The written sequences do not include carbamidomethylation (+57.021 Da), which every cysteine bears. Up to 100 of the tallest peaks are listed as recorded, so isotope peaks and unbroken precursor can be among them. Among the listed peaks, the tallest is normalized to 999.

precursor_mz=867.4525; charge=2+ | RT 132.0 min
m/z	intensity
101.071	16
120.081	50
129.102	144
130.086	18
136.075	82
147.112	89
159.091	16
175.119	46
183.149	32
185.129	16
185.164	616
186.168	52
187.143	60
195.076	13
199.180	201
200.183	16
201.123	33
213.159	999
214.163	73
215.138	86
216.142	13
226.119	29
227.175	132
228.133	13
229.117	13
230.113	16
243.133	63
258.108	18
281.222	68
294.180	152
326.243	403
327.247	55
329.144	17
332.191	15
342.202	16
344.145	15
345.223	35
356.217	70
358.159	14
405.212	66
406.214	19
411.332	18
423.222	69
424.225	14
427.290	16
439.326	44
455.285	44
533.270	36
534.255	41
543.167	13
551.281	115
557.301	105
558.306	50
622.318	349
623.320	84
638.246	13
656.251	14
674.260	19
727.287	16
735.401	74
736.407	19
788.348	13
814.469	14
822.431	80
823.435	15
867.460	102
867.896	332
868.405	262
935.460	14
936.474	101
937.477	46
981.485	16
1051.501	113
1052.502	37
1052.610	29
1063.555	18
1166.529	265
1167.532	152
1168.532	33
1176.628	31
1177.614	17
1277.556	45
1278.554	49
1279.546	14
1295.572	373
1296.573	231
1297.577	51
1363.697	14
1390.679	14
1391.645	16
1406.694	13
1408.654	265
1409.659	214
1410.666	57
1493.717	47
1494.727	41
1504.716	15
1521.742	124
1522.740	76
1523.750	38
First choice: IVILEDDNSIAQEFK
Certainty: confident
Chemical formula: C77H124N18O27
Theoretical neutral mass: 1732.8883 Da
Mass error: +1.2 ppm
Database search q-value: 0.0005
Peaks accounted for: 147.112 [y(1)], 294.180 [y(2)], 423.222 [y(3)], 551.281 [y(4)], 622.318 [y(5)], 735.401 [y(6)], 822.431 [y(7)], 936.474 [y(8)], 1051.501 [y(9)], 1166.529 [y(10)], 1295.572 [y(11)], 1408.654 [y(12)], 1521.742 [y(13)], 213.159 [b(2)], 326.243 [b(3)], 439.326 [b(4)], 129.102 [y(1)-18], 130.086 [y(1)-17], 405.212 [y(3)-18], 533.270 [y(4)-18], 534.255 [y(4)-17], 1277.556 [y(11)-18], 1278.554 [y(11)-17], 1504.716 [y(13)-17], 981.485 [b(9)-18], 185.164 [a(2)], 411.332 [a(4)], 185.129 [int. IA], 199.180 [int. IL-28], 201.123 [int. SI], 215.138 [int. LE-28], 227.175 [int. IL], 230.113 [int. QE-28], 243.133 [int. LE], 258.108 [int. QE], 329.144 [int. AQE], 356.217 [int. ILE], 358.159 [int. LED], 455.285 [int. VILE], 101.071 [immonium Q], 120.081 [immonium F], 186.168 [a(2) 13C], 200.183 [int. IL-28 13C], 214.163 [b(2) 13C], 216.142 [int. LE-28 13C], 327.247 [b(3) 13C], 406.214 [y(3)-18 13C], 424.225 [y(3) 13C], 623.320 [y(5) 13C], 736.407 [y(6) 13C], 823.435 [y(7) 13C], 937.477 [y(8) 13C], 1052.502 [y(9) 13C], 1167.532 [y(10) 13C], 1168.532 [y(10) 13C2], 1279.546 [y(11)-17 13C], 1296.573 [y(11) 13C], 1297.577 [y(11) 13C2], 1409.659 [y(12) 13C], 1410.666 [y(12) 13C2], 1522.740 [y(13) 13C], 1523.750 [y(13) 13C2]

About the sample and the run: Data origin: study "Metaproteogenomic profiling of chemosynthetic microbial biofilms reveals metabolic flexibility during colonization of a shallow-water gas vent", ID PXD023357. Digestion enzyme: trypsin.